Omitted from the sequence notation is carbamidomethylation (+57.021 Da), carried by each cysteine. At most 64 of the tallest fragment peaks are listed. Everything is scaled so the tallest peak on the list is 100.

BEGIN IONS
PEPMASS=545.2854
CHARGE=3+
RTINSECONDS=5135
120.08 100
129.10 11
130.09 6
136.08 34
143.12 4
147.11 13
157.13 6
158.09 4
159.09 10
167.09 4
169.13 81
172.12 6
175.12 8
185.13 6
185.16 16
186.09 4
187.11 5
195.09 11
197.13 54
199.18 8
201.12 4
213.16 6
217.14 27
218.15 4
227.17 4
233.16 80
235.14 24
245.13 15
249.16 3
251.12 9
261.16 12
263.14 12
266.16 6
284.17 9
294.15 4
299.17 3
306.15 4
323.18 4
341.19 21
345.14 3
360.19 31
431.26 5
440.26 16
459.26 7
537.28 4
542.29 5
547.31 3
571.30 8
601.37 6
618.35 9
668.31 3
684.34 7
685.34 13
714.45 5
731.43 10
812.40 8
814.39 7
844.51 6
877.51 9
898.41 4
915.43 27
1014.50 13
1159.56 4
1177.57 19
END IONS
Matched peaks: 147.11 (y1 +K); 284.17 (y2 +H); 341.19 (y3 +G); 440.26 (y4 +V); 571.30 (y5 +M); 685.34 (y6 +N); 814.39 (y7 +E); 915.43 (y8 +T); 1014.50 (y9 +V); 1177.57 (y10 +Y); 261.16 (b2 +FI); 129.10 (y1-H2O); 130.09 (y1-NH3); 266.16 (y2-H2O); 323.18 (y3-H2O); 668.31 (y6-NH3); 898.41 (y8-NH3); 1159.56 (y10-H2O); 233.16 (a2); 167.09 (internal-GH-CO); 169.13 (internal-PV-CO); 195.09 (internal-GH); 197.13 (internal-PV); 201.12 (internal-VT); 235.14 (internal-VY-CO); 263.14 (internal-VY); 294.15 (internal-VGH); 345.14 (internal-TEN); 360.19 (internal-PVY); 459.26 (internal-PVYV); 120.08 (F immonium); 136.08 (Y immonium)
Assignment: FIPVYVTENMVGHK (almost certain)
Molecular formula: C76H116N18O20S
Precursor error: +0.6 ppm
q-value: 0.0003
Order not shown by the fragments: F1-I2, P3-V4

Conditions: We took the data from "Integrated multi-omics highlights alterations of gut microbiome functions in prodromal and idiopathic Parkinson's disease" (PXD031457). Sample conditions: organism: human gut metagenome; material: feces. Protein cleavage by trypsin. Instrument | Q Exactive HF.